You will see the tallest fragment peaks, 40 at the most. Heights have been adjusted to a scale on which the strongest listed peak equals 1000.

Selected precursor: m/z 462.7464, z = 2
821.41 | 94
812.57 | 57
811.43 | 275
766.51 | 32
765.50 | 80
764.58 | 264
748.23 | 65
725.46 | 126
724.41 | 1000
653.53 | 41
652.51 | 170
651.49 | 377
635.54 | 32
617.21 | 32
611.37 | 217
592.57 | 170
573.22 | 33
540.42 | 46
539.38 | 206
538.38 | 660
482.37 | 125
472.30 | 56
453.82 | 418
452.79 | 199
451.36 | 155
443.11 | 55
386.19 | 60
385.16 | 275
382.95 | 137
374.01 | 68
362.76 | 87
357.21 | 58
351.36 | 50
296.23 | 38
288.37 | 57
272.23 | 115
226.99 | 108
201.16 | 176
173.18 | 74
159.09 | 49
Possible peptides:
#1 LSLEMGFK - 99%
PTMs: none
Mass error: -0.4 ppm
Explained intensity: 42%
Cleavages seen: 5 of 7
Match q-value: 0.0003
Observed mass: 923.478 Da
Peak identities: {"a2": 173.18, "b2": 201.16, "b3-18": 296.23, "y3": 351.36, "y6^2": 362.76, "p-18^2": 453.82, "y4": 482.37, "y5": 611.37, "y6": 724.41, "y6 M+1": 725.46, "y7": 811.43, "y7 M+1": 812.57}

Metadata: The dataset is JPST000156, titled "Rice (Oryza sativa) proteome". Source organism: Oryza sativa. Sample details: material: undifferentiated cultured cells; extract: tryptic digest. The peptides come from proteins digested with trypsin. MS used: LTQ Orbitrap. Fragment tolerance: 0.5 m/z.